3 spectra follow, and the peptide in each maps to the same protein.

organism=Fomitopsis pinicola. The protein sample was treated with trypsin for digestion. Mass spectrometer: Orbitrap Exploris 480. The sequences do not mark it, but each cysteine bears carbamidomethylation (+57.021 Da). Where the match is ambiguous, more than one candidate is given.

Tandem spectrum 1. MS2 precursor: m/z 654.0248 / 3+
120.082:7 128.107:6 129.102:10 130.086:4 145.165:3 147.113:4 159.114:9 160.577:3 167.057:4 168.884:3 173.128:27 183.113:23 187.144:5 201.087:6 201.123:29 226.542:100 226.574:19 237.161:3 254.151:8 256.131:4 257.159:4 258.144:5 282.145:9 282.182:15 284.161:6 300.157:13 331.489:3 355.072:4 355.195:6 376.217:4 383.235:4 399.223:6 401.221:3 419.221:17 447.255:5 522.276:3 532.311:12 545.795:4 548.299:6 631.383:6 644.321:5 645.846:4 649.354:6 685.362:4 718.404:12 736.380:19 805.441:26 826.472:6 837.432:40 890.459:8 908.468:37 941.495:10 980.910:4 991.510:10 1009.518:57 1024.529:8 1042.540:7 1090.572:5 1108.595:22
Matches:
1) (ac)-ASVVDKLADTLSSVLGSQK, probability 99%
Annotated peaks: 129.102 y1-H2O, 130.086 y1-NH3, 147.113 y1, 201.087 b2, 257.159 y2-H2O, 258.144 y2-NH3, 282.145 b3-H2O, 300.157 b3, 399.223 b4, 401.221 y4-H2O, 419.221 y4, 532.311 y5, 631.383 y6, 718.404 y7, 805.441 y8, 826.472 b8, 941.495 b9, 1024.529 b10-H2O, 1042.540 b10

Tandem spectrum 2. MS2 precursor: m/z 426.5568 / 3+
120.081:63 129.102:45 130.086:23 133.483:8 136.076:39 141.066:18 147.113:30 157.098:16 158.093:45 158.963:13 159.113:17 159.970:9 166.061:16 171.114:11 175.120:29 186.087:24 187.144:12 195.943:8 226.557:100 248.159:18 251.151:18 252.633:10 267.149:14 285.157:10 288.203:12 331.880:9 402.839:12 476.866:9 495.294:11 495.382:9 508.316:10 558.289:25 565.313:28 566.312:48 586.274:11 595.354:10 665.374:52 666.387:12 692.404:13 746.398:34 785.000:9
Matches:
1) IHTSM(ox)PSFITK, probability 99%
Annotated peaks: 120.081 imm(F), 129.102 y1-H2O, 130.086 y1-NH3, 147.113 y1, 248.159 y2, 251.151 b2, 508.316 y4, 586.274 b5, 595.354 y5, 692.404 y6

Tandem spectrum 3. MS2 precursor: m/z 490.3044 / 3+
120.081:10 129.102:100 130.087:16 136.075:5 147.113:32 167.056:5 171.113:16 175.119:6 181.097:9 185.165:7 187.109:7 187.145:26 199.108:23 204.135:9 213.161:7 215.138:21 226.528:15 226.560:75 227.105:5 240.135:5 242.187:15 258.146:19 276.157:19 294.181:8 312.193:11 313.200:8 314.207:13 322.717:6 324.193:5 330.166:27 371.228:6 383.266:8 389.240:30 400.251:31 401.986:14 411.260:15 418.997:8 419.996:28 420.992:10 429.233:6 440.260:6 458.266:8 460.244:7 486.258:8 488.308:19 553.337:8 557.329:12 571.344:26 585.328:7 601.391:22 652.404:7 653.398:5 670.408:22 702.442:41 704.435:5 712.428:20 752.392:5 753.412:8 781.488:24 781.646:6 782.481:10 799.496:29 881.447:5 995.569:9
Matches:
1) LKTLDVPTLVLEK, probability 99%
Annotated peaks: 129.102 y1-H2O, 130.087 y1-NH3, 147.113 y1, 242.187 b2, 258.146 y2-H2O, 276.157 y2, 294.181 int. PTL-H2O, 312.193 int. PTL, 314.207 int. TLV, 330.166 int. TLD, 371.228 y3-H2O, 389.240 y3, 400.251 y7^2+, 411.260 int. VPTL, 429.233 int. TLDV, 488.308 y4, 553.337 b5-H2O, 571.344 b5, 601.391 y5, 652.404 b6-H2O, 670.408 b6, 702.442 y6, 781.488 y7-H2O, 799.496 y7, 995.569 y9-H2O

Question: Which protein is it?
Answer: FAD/NAD-binding domain-containing protein (FOMPIDRAFT_161661, S8FBB3, Fomitopsis schrenkii).

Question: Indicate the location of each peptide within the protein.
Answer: ASVVDKLADTLSSVLGSQK (2-20), LKTLDVPTLVLEK (228-240), IHTSMPSFITK (439-449).

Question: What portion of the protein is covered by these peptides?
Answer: Coverage = 43/625 residues = 7%.